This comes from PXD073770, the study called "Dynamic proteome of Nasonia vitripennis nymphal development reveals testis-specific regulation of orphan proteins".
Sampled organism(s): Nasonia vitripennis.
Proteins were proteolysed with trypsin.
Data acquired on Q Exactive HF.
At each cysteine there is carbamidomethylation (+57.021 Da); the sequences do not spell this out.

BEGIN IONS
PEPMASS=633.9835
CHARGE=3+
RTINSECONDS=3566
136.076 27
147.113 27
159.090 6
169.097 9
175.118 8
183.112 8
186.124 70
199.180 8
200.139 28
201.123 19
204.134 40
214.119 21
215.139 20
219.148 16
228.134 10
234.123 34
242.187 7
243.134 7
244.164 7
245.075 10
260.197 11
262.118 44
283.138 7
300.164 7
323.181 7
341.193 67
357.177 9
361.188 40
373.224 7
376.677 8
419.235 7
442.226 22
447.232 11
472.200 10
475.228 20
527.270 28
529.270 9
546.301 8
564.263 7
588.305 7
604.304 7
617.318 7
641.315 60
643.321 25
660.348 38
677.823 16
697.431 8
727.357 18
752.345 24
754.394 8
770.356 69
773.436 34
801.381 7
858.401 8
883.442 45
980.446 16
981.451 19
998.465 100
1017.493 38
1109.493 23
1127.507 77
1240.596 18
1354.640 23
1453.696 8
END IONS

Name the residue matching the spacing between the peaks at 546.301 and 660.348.
Taking the difference yields 114.047, in agreement with asparagine (N), residue mass 114.043.

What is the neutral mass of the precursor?
Taking the proton mass 1.00728 off the m/z and then multiplying by 3 gives 1898.929 Da.

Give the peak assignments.
998.47 [y8], 1127.51 [y9], 186.12 [b2], 770.36 [y6], 341.19 [y3], 641.32 [y5], 883.44 [y7], 262.12 [internal NF], 361.19 [internal NFV], 204.13 [y2], 1017.49 [b9], 660.35 [b6], 773.44 [b7], 234.12 [internal NF-CO], 200.14 [internal NI-CO], 527.27 [y4], 147.11 [y1], 643.32 [b6-NH3], 752.35 [y6-H2O], 1109.49 [y9-H2O], 1354.64 [y11], 442.23 [y7²⁺], 214.12 [internal VN], 475.23 [internal NFVN], 215.14 [internal IE-CO], 981.45 [y8-NH3], 1240.60 [y10], 727.36 [y12²⁺], 677.82 [y11²⁺], 980.45 [y8-H2O], 447.23 [b4], 228.13 [internal NI], 472.20 [internal NIED], 245.08 [internal ED], 357.18 [internal NIE], 169.10 [b2-NH3], 529.27 [b5-NH3], 546.30 [b5], 376.68 [y6-H2O²⁺], 1453.70 [y12], 300.16 [b3], 283.14 [b3-NH3], 243.13 [internal IE], 323.18 [y3-H2O], 564.26 [y9²⁺], 159.09 [immonium W]

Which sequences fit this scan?
GKNFVNIEDLENWHGK
Confidence: 0.99
Other contenders: n/a

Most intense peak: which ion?
Ion: y8. m/z: 998.465. Corresponds to the last 8 residues (DLENWHGK), charge 1+.

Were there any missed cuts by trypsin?
Missed cleavages: 1; C-terminal to K2.

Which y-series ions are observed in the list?
y1, y2, y3, y4, y5, y6, y7, y8, y9, y10, y11 and y12.

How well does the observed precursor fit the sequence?
Error in ppm: +0.6 (calculated m/z 633.9831).